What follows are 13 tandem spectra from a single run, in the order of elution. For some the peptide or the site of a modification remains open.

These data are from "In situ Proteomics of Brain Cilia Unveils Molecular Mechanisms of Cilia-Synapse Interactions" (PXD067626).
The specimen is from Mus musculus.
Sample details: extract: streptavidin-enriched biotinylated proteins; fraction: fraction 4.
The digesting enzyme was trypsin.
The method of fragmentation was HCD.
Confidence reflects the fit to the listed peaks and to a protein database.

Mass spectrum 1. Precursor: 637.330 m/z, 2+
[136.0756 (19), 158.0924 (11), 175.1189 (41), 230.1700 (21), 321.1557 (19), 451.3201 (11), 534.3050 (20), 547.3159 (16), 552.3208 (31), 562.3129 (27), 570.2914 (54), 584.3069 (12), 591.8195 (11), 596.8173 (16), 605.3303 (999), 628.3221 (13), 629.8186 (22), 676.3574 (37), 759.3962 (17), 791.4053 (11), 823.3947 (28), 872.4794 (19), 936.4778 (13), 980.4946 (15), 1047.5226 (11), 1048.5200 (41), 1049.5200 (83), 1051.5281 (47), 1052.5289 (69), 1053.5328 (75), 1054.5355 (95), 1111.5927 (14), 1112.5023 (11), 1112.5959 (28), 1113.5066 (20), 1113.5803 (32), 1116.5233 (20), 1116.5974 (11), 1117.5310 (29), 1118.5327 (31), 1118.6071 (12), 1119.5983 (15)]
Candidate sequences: {"(+304.21)-NGAEM(+15.99)LYR": "probable"}
Fragment matches: 175.1189 -> y1; 547.3159 -> b3; 676.3574 -> b4; 823.3947 -> b5; 936.4778 -> b6; 158.0924 -> y1-17; 321.1557 -> y2-17; 534.3050 -> y4-64; 791.4053 -> y7-64; 759.3962 -> b5-64; 872.4794 -> b6-64; 605.3303 -> p-64^2+; 628.3221 -> p-18^2+; 136.0756 -> immonium Y

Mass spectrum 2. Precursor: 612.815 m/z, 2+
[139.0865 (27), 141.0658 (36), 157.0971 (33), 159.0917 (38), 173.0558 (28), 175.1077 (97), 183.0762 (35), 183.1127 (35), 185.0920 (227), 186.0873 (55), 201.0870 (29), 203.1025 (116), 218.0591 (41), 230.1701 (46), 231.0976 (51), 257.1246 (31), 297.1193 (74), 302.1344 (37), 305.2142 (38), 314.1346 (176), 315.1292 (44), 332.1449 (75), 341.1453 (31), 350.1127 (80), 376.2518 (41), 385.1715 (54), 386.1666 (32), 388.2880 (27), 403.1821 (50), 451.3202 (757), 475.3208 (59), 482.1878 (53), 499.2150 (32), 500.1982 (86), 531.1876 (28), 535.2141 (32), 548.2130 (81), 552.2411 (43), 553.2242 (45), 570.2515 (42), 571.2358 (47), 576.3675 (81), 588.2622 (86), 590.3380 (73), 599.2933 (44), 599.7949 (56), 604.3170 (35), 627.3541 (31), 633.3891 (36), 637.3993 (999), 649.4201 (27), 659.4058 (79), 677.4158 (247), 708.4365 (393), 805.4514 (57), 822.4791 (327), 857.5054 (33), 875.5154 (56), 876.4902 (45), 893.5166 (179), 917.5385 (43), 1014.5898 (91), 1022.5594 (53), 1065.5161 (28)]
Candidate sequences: {"(+304.21)-AVTTPTC(+57.02)GN": "possible"}
Fragment matches: 350.1127 -> y3; 548.2130 -> y5; 376.2518 -> b1; 475.3208 -> b2; 576.3675 -> b3; 677.4158 -> b4; 875.5154 -> b6; 173.0558 -> y2-17; 531.1876 -> y5-17; 659.4058 -> b4-18; 857.5054 -> b6-18; 649.4201 -> a4; 305.2142 -> intact tag

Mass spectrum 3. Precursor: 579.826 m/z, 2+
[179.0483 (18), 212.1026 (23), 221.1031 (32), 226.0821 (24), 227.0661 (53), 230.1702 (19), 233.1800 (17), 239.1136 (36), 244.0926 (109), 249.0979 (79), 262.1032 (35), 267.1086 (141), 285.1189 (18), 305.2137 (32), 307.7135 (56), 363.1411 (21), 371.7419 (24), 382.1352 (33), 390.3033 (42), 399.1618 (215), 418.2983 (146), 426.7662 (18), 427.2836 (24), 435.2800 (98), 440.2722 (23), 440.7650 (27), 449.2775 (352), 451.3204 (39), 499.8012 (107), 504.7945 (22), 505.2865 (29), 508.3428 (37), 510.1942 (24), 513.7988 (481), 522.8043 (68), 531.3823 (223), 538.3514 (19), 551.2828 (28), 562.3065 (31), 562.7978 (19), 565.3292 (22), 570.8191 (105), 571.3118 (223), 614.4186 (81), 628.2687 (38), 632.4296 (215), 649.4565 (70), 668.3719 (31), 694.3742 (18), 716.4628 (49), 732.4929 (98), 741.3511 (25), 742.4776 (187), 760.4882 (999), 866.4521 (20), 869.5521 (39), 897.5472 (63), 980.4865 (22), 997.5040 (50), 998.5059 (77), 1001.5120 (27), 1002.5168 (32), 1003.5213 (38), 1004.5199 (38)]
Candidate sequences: {"(+304.21)-LLTQHEN": "confident"}
Fragment matches: 262.1032 -> y2; 399.1618 -> y3; 628.2687 -> y5; 741.3511 -> y6; 418.2983 -> b1; 531.3823 -> b2; 632.4296 -> b3; 760.4882 -> b4; 897.5472 -> b5; 449.2775 -> b5^2+; 513.7988 -> b6^2+; 244.0926 -> y2-18; 382.1352 -> y3-17; 510.1942 -> y4-17; 614.4186 -> b3-18; 742.4776 -> b4-18; 440.2722 -> b5-18^2+; 440.7650 -> b5-17^2+; 504.7945 -> b6-18^2+; 505.2865 -> b6-17^2+; 390.3033 -> a1; 732.4929 -> a4; 869.5521 -> a5; 570.8191 -> p-18^2+; 571.3118 -> p-17^2+; 239.1136 -> int(HE-28); 249.0979 -> int(HE-18); 267.1086 -> int(HE); 305.2137 -> intact tag

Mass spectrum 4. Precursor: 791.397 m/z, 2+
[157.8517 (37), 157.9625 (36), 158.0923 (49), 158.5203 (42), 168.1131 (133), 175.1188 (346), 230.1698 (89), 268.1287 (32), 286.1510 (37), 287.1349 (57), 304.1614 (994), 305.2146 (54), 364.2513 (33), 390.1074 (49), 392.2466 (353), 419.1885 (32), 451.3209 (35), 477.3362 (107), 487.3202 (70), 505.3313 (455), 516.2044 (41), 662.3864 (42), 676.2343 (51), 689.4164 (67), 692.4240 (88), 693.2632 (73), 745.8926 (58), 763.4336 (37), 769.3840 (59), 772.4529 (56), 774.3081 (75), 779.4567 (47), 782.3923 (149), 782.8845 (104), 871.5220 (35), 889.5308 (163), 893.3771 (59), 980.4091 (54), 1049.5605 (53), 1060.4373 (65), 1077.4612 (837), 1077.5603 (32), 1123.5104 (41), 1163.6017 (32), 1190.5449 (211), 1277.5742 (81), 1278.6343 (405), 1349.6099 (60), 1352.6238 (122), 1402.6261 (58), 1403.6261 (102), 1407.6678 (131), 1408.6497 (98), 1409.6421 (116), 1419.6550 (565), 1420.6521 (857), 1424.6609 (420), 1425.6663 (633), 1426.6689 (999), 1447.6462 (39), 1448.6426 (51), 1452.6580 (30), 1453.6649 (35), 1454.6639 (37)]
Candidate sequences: {"(+304.21)-SLPSTVC(+57.02)NDER": "confident"}
Fragment matches: 175.1188 -> y1; 304.1614 -> y2; 419.1885 -> y3; 693.2632 -> y5; 893.3771 -> y7; 980.4091 -> y8; 1077.4612 -> y9; 1190.5449 -> y10; 392.2466 -> b1; 505.3313 -> b2; 689.4164 -> b4; 889.5308 -> b6; 1049.5605 -> b7; 1163.6017 -> b8; 1278.6343 -> b9; 1407.6678 -> b10; 158.0923 -> y1-17; 286.1510 -> y2-18; 287.1349 -> y2-17; 516.2044 -> y4-17; 676.2343 -> y5-17; 1060.4373 -> y9-17; 487.3202 -> b2-18; 772.4529 -> b5-18; 871.5220 -> b6-18; 364.2513 -> a1; 477.3362 -> a2; 782.3923 -> p-18^2+; 782.8845 -> p-17^2+; 390.1074 -> int(C(+57.02)ND); 305.2146 -> intact tag

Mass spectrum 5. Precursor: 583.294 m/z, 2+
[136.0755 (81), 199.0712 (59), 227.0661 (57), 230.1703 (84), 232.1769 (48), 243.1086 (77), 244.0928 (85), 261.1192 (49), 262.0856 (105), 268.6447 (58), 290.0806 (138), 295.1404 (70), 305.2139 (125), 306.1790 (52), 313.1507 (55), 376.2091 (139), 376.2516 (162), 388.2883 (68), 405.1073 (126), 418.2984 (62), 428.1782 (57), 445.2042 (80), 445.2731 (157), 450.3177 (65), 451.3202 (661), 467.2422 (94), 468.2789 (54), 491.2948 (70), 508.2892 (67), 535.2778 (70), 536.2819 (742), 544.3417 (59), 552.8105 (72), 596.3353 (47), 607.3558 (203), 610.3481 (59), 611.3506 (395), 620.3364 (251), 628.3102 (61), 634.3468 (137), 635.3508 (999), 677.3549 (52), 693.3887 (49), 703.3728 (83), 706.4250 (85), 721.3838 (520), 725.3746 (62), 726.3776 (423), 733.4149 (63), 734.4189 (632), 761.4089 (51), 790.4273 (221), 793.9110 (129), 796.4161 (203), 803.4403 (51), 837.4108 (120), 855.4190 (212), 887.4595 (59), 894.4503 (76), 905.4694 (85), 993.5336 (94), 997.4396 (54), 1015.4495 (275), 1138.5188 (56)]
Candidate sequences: unidentified

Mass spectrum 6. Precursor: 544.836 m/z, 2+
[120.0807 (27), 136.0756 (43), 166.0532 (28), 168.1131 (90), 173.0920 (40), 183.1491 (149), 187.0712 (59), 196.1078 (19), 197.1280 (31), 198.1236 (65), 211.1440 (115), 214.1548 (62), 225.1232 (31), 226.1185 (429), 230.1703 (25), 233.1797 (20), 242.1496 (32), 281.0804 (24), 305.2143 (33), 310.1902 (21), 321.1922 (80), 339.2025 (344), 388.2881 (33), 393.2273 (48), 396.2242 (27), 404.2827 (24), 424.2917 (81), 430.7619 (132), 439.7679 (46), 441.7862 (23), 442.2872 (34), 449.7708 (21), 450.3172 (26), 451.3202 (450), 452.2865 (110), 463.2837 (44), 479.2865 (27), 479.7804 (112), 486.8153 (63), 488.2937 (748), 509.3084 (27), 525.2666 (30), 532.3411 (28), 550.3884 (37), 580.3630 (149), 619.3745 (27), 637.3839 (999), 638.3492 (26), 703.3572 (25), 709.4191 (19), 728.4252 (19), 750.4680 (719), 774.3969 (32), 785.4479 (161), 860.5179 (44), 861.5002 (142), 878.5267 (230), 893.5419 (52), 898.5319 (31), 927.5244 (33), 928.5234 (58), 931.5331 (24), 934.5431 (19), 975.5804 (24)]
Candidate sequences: {"LPQLGEK(+304.21)": "confident"}
Fragment matches: 451.3202 -> y1; 580.3630 -> y2; 637.3839 -> y3; 750.4680 -> y4; 878.5267 -> y5; 439.7679 -> y5^2+; 975.5804 -> y6; 488.2937 -> y6^2+; 211.1440 -> b2; 339.2025 -> b3; 452.2865 -> b4; 509.3084 -> b5; 638.3492 -> b6; 619.3745 -> y3-18; 860.5179 -> y5-18; 861.5002 -> y5-17; 430.7619 -> y5-18^2+; 479.2865 -> y6-18^2+; 479.7804 -> y6-17^2+; 321.1922 -> b3-18; 183.1491 -> a2; 424.2917 -> a4; 187.0712 -> int(GE); 198.1236 -> int(PQ-28); 214.1548 -> int(QL-28); 226.1185 -> int(PQ); 242.1496 -> int(QL); 396.2242 -> int(PQLG); 525.2666 -> int(PQLGE); 305.2143 -> intact tag

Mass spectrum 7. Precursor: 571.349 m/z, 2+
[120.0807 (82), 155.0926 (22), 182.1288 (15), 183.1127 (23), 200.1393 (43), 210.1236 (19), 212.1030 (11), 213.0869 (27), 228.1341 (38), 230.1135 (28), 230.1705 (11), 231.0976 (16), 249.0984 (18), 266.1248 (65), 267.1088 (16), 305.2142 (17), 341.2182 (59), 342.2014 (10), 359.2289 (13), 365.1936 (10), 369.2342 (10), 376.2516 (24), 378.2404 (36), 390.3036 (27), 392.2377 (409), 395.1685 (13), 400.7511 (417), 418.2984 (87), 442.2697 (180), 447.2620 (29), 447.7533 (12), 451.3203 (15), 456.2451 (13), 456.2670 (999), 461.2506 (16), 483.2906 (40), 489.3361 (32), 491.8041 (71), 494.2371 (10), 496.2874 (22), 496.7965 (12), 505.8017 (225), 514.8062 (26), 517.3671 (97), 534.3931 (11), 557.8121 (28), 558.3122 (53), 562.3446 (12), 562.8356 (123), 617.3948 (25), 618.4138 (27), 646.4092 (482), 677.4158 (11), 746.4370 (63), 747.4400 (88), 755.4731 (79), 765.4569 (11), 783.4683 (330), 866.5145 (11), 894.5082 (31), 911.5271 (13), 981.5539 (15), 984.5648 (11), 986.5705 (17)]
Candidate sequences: {"(+304.21)-IVEHQVL": "confident"}
Fragment matches: 359.2289 -> y3; 496.2874 -> y4; 418.2984 -> b1; 517.3671 -> b2; 646.4092 -> b3; 783.4683 -> b4; 392.2377 -> b4^2+; 911.5271 -> b5; 456.2670 -> b5^2+; 505.8017 -> b6^2+; 341.2182 -> y3-18; 342.2014 -> y3-17; 765.4569 -> b4-18; 894.5082 -> b5-17; 447.2620 -> b5-18^2+; 447.7533 -> b5-17^2+; 496.7965 -> b6-18^2+; 390.3036 -> a1; 618.4138 -> a3; 755.4731 -> a4; 562.3446 -> p-18^2+; 562.8356 -> p-17^2+; 200.1393 -> int(QV-28); 228.1341 -> int(QV); 249.0984 -> int(EH-18); 266.1248 -> int(HQ); 267.1088 -> int(EH); 365.1936 -> int(HQV); 395.1685 -> int(EHQ); 494.2371 -> int(VEHQ); 305.2142 -> intact tag

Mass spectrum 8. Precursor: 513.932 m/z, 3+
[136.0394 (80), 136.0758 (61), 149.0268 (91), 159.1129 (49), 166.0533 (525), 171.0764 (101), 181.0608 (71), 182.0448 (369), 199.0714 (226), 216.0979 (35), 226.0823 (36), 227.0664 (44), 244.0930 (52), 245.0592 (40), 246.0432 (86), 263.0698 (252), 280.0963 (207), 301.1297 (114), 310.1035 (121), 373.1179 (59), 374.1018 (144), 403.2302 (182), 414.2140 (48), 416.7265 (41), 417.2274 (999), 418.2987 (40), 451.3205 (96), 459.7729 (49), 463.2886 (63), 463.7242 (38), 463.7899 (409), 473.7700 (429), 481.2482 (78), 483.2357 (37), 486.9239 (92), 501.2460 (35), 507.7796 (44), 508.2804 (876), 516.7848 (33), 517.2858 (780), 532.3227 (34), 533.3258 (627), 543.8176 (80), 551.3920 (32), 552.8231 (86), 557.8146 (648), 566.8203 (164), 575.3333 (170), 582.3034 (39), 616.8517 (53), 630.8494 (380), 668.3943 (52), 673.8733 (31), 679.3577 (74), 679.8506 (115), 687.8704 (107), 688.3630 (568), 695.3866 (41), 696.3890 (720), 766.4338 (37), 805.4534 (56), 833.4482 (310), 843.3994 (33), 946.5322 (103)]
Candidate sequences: {"(+304.21)-LDYHISVQNM(+15.99)": "confident"}
Fragment matches: 166.0533 -> y1; 280.0963 -> y2; 418.2987 -> b1; 533.3258 -> b2; 696.3890 -> b3; 833.4482 -> b4; 417.2274 -> b4^2+; 946.5322 -> b5; 473.7700 -> b5^2+; 517.2858 -> b6^2+; 566.8203 -> b7^2+; 630.8494 -> b8^2+; 687.8704 -> b9^2+; 216.0979 -> y2-64; 263.0698 -> y2-17; 508.2804 -> b6-18^2+; 557.8146 -> b7-18^2+; 679.3577 -> b9-17^2+; 668.3943 -> a3; 805.4534 -> a4; 301.1297 -> int(YH); 414.2140 -> int(YHI); 501.2460 -> int(YHIS); 136.0758 -> immonium Y

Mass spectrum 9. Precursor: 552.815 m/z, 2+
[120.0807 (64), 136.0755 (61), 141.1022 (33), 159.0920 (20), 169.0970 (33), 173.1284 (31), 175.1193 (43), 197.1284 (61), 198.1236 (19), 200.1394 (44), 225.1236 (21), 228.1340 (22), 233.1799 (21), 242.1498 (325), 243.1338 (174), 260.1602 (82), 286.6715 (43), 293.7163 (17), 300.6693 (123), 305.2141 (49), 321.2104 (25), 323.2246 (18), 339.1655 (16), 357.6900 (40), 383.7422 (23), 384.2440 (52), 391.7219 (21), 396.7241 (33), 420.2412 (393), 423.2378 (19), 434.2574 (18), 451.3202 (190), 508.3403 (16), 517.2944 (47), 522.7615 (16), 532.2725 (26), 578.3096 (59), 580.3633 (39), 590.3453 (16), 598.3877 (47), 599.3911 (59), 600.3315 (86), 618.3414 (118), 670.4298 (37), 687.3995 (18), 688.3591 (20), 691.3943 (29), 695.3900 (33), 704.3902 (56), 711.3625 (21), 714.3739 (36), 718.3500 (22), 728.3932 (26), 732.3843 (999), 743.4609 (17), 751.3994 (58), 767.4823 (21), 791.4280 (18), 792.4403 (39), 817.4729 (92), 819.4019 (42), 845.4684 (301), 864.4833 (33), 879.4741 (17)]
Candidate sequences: {"(+304.21)-DPTNIQL": "probable"}
Fragment matches: 260.1602 -> y2; 420.2412 -> b1; 517.2944 -> b2; 618.3414 -> b3; 732.3843 -> b4; 845.4684 -> b5; 242.1498 -> y2-18; 243.1338 -> y2-17; 600.3315 -> b3-18; 714.3739 -> b4-18; 590.3453 -> a3; 704.3902 -> a4; 817.4729 -> a5; 200.1394 -> int(NI-28); 228.1340 -> int(NI); 305.2141 -> intact tag

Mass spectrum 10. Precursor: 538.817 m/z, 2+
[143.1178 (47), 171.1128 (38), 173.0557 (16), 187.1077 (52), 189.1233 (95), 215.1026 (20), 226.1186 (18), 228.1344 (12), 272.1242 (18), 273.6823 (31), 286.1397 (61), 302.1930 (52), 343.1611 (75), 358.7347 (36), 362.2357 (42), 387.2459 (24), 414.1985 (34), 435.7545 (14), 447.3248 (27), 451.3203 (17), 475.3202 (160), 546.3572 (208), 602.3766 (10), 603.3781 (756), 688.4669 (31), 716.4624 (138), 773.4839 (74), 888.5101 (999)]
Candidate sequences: {"(+304.21)-GIAGLGDVA": "confident"}
Fragment matches: 189.1233 -> y2; 362.2357 -> b1; 475.3202 -> b2; 546.3572 -> b3; 603.3781 -> b4; 716.4624 -> b5; 773.4839 -> b6; 888.5101 -> b7; 171.1128 -> y2-18; 286.1397 -> y3-18; 343.1611 -> y4-18; 447.3248 -> a2; 688.4669 -> a5; 173.0557 -> int(GD); 187.1077 -> int(DV-28); 215.1026 -> int(DV); 228.1344 -> int(GLG); 272.1242 -> int(GDV)

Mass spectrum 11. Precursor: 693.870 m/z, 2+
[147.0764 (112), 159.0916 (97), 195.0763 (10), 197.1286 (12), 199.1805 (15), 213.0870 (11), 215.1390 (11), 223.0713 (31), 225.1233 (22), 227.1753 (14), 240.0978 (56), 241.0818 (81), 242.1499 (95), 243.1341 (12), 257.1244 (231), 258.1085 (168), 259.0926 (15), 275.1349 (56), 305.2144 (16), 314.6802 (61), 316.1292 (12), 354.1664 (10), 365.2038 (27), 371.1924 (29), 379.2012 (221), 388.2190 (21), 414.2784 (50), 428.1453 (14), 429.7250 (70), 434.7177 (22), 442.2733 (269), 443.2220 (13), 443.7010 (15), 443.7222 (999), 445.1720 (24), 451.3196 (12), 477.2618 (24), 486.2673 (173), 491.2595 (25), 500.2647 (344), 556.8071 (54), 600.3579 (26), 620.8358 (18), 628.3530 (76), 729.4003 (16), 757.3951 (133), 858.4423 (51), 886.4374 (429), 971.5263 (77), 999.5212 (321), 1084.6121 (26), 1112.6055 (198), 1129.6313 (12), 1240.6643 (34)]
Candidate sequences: {"(+304.21)-HWEEILQQ": "confident"}
Fragment matches: 147.0764 -> y1; 275.1349 -> y2; 388.2190 -> y3; 442.2733 -> b1; 628.3530 -> b2; 757.3951 -> b3; 886.4374 -> b4; 443.7222 -> b4^2+; 999.5212 -> b5; 500.2647 -> b5^2+; 1112.6055 -> b6; 556.8071 -> b6^2+; 1240.6643 -> b7; 620.8358 -> b7^2+; 257.1244 -> y2-18; 258.1085 -> y2-17; 371.1924 -> y3-17; 434.7177 -> b4-18^2+; 491.2595 -> b5-18^2+; 414.2784 -> a1; 600.3579 -> a2; 729.4003 -> a3; 858.4423 -> a4; 971.5263 -> a5; 1084.6121 -> a6; 199.1805 -> int(IL-28); 215.1390 -> int(EI-28); 225.1233 -> int(EI-18); 227.1753 -> int(IL); 241.0818 -> int(EE-18); 242.1499 -> int(LQ); 243.1341 -> int(EI); 259.0926 -> int(EE); 316.1292 -> int(WE); 445.1720 -> int(WEE); 159.0916 -> immonium W; 305.2144 -> intact tag

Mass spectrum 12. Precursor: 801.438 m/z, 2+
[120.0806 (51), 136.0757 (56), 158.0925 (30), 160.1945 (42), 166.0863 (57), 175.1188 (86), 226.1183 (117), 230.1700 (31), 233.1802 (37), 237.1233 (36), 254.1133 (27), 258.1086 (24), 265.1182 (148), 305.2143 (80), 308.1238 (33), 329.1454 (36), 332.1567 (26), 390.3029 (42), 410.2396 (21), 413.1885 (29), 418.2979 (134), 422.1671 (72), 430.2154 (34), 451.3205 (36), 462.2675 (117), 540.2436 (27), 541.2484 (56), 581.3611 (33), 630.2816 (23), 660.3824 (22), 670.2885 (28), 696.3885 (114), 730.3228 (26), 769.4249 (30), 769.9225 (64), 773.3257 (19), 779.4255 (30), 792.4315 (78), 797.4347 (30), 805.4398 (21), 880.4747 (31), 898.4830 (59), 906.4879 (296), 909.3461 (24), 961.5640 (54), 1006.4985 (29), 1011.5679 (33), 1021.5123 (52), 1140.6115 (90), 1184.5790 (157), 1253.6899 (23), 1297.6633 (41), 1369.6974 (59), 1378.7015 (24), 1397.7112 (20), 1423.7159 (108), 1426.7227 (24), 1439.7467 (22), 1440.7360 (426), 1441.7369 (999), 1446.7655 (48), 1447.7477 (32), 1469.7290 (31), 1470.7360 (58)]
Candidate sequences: {"(+304.21)-LYDTTLELSSR": "confident"}
Fragment matches: 175.1188 -> y1; 462.2675 -> y4; 805.4398 -> y7; 906.4879 -> y8; 1021.5123 -> y9; 1184.5790 -> y10; 418.2979 -> b1; 581.3611 -> b2; 696.3885 -> b3; 797.4347 -> b4; 898.4830 -> b5; 1011.5679 -> b6; 1140.6115 -> b7; 1253.6899 -> b8; 158.0925 -> y1-17; 332.1567 -> y3-17; 779.4255 -> b4-18; 880.4747 -> b5-18; 390.3029 -> a1; 792.4315 -> p-18^2+; 136.0757 -> immonium Y; 305.2143 -> intact tag

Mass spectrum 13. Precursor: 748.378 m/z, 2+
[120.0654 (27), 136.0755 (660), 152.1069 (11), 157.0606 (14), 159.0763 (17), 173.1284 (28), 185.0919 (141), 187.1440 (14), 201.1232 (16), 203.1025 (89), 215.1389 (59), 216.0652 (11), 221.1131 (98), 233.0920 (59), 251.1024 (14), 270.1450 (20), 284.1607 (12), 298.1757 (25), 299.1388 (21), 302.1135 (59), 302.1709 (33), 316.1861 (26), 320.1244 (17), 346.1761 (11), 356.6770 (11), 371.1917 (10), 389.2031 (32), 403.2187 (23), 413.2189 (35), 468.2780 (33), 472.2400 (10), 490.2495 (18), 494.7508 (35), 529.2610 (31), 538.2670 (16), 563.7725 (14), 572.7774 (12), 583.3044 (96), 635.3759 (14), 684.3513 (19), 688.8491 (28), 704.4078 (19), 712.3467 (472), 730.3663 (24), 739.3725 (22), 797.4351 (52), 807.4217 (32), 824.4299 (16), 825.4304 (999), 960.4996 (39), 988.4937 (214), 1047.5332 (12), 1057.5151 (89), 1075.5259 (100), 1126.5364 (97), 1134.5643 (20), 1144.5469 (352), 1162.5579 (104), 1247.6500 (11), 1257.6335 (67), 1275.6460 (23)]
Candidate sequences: {"(+304.21)-YDELYSSLTT": "confident"}
Fragment matches: 120.0654 -> y1; 221.1131 -> y2; 468.2780 -> b1; 583.3044 -> b2; 712.3467 -> b3; 825.4304 -> b4; 988.4937 -> b5; 1075.5259 -> b6; 1162.5579 -> b7; 1275.6460 -> b8; 203.1025 -> y2-18; 316.1861 -> y3-18; 403.2187 -> y4-18; 490.2495 -> y5-18; 807.4217 -> b4-18; 1057.5151 -> b6-18; 1144.5469 -> b7-18; 1257.6335 -> b8-18; 684.3513 -> a3; 797.4351 -> a4; 960.4996 -> a5; 1047.5332 -> a6; 1134.5643 -> a7; 1247.6500 -> a8; 739.3725 -> p-18^2+; 173.1284 -> int(SL-28); 187.1440 -> int(LT-28); 201.1232 -> int(SL); 215.1389 -> int(LT); 233.0920 -> int(YS-18); 251.1024 -> int(YS); 284.1607 -> int(SLT-18); 302.1709 -> int(SLT); 389.2031 -> int(SSLT); 136.0755 -> immonium Y